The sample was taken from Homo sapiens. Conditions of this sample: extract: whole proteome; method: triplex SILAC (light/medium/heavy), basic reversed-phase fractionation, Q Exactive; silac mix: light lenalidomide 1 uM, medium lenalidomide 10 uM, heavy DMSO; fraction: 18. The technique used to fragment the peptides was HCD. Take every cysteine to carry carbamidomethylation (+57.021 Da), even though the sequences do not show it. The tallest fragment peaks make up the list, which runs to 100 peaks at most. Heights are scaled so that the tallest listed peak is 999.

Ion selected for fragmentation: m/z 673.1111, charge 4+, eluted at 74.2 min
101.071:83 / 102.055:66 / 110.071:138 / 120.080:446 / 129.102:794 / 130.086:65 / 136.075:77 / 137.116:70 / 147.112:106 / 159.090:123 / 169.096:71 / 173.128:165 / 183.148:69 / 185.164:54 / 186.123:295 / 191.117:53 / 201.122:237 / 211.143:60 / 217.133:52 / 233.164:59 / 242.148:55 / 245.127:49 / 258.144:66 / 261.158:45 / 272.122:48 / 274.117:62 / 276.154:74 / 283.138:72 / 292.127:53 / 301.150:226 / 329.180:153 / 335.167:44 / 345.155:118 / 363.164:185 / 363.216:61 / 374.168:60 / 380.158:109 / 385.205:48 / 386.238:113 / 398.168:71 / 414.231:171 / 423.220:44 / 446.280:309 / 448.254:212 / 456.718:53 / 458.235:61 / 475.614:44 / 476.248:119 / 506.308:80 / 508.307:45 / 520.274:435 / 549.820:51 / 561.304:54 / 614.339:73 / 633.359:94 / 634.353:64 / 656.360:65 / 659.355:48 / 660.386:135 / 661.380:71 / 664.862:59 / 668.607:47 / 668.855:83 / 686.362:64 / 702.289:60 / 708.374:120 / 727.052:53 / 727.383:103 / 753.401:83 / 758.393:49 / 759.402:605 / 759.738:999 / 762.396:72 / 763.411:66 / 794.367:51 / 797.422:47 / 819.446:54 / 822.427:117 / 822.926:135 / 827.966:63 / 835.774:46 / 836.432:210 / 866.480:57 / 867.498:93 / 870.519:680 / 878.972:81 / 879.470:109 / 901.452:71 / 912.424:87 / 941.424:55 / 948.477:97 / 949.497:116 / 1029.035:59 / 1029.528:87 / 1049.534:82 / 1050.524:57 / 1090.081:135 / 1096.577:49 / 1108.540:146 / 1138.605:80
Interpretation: GKDIPPILRPSLHSETWEIPFEK - near certain
Modified residues: none
Chemical formula: C125H193N31O35
Share of listed intensity explained: 49%
Bonds covered: 13 of 22
Source protein: Integrin alpha-L (ITGAL, P20701)
Protein positions: 747-769
Organism: Homo sapiens
Order not shown by the fragments: G1-K2, P6-H13, S14-E15
Explained peaks: 102.055 -> imm E, 110.071 -> imm H, 120.080 -> imm F, 129.102 -> y1-H2O, 130.086 -> y1-NH3, 147.112 -> y1, 159.090 -> imm W, 169.096 -> b2-NH3, 186.123 -> b2, 258.144 -> y2-H2O, 276.154 -> y2, 283.138 -> b3-H2O, 301.150 -> b3, 374.168 -> int. PFE, 386.238 -> a4, 414.231 -> b4, 423.220 -> y3, 475.614 -> b13 3+, 520.274 -> y4, 633.359 -> y5, 668.607 -> prec-H2O 4+, 668.855 -> prec-NH3 4+, 686.362 -> b18 3+, 727.052 -> y18 3+, 727.383 -> y18 3+ M+1, 759.402 -> y19 3+, 759.738 -> y19 3+ M+1, 762.396 -> y6, 948.477 -> y7, 1029.035 -> b18 2+, 1029.528 -> b18 2+ M+1, 1049.534 -> y8, 1090.081 -> y18 2+, 1138.605 -> y19 2+